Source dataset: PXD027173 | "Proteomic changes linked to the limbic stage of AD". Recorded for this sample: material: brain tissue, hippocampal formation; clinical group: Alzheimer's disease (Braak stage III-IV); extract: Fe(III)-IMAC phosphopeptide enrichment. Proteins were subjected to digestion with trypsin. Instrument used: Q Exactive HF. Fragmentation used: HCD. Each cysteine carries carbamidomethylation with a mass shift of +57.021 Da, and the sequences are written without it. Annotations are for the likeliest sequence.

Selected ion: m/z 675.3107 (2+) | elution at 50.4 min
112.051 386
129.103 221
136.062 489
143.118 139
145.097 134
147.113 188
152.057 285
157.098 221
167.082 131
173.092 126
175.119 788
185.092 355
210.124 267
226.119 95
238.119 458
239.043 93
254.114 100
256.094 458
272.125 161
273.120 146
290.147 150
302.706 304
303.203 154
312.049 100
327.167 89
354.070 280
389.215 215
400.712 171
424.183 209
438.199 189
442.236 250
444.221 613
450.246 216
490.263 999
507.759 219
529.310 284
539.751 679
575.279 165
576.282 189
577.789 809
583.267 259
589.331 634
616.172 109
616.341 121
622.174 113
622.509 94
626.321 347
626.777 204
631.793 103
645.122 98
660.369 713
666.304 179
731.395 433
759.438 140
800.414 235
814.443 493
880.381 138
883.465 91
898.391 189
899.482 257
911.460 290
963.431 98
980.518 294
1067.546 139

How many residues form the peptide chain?
The peptide is 13 residues long.

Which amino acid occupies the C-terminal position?
That is arginine (R).

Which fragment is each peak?
175.119 -> y1; 529.310 -> y5; 616.341 -> y6; 814.443 -> y8; 539.751 -> y10^2+; 583.267 -> y11^2+; 631.793 -> y12^2+; 185.092 -> b2; 272.125 -> b3; 883.465 -> y9-H3PO4; 963.431 -> y9-H2O; 442.236 -> y9-H3PO4^2+; 980.518 -> y10-H3PO4; 1067.546 -> y11-H3PO4; 167.082 -> b2-H2O; 254.114 -> b3-H2O; 438.199 -> b5-H3PO4; 157.098 -> a2; 626.321 -> p-H3PO4^2+; 666.304 -> p-H2O^2+

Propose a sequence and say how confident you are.
SPSPS[Phospho]PTSPGSLR
Assignment confidence: 99%
Not ruled out: none

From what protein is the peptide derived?
Serine/threonine-protein kinase DCLK1 (DCLK1, O15075), residues 330 to 342.

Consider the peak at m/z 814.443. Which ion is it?
m/z 814.443 corresponds to y8, i.e. the last 8 residues (PTSPGSLR), charge 1+.

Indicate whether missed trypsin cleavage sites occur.
No missed sites.